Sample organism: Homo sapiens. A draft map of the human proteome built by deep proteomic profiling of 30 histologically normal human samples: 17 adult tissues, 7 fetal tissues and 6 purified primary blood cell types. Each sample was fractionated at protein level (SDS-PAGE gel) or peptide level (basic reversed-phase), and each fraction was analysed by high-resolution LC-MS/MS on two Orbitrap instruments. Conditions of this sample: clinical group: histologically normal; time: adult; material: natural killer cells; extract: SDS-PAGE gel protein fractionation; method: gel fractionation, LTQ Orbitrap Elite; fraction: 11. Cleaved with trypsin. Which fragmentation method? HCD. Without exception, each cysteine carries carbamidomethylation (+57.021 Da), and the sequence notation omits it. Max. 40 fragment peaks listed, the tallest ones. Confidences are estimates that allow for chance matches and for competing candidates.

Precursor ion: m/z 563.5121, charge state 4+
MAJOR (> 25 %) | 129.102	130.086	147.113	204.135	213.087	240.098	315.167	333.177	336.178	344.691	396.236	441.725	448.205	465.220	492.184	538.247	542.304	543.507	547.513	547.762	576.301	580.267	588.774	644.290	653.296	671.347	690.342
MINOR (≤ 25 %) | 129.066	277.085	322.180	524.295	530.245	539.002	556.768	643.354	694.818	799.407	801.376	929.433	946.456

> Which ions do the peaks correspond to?
147.113: y1 +K
204.135: y2 +G
333.177: y3 +E
448.205: y4 +D
576.301: y5 +K
690.342: y6 +N
542.304: b4
671.347: b5 +E
336.178: b5^2
799.407: b6 +Q
538.247: b8^2 +M(+15.99)E
588.774: b9^2 +T
653.296: b10^2 +E
129.102: y1-H2O
130.086: y1-NH3
315.167: y3-H2O
801.376: y7-NH3
396.236: b3-NH3
524.295: b4-H2O
644.290: b10-H2O^2
643.354: a5
547.513: parent-CH4SO^4
277.085: internal M(+15.99)E
547.762: parent-CH4SO^4 iso1

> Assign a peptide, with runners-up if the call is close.
RKQEEQM(+15.99)ETEQQNKDEGK - secure, 99%

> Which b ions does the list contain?
b4, b5, b6, b8, b9 and b10.